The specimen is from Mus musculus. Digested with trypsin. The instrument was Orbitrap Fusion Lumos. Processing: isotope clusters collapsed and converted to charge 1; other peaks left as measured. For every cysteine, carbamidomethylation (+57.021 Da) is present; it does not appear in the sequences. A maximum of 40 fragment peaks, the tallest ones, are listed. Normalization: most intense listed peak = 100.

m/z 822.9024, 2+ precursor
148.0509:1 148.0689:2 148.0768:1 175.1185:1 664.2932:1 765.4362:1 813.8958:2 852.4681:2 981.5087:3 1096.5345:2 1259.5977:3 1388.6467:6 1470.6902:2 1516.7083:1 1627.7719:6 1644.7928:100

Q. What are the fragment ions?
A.
- 175.12: y1
- 765.44: y7
- 852.47: y8
- 981.51: y9
- 1096.53: y10
- 1259.60: y11
- 1388.65: y12
- 1516.71: y13
- 664.29: b5
- 1470.69: b13
- 813.90: precursor-H2O++
- 1644.79: precursor

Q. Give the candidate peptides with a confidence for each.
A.
  KQEYDESGPSIVHR, 99%

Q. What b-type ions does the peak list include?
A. b5 and b13.

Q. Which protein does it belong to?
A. Actin, cytoplasmic 2 (Actg1, P63260), residues 359 to 372; the same sequence is also encoded elsewhere (other genes: 1).

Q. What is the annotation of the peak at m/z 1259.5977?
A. At m/z 1259.5977: y11, corresponding to the last 11 residues (YDESGPSIVHR), charge 1+.

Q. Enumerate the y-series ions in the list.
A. y1, y7, y8, y9, y10, y11, y12 and y13.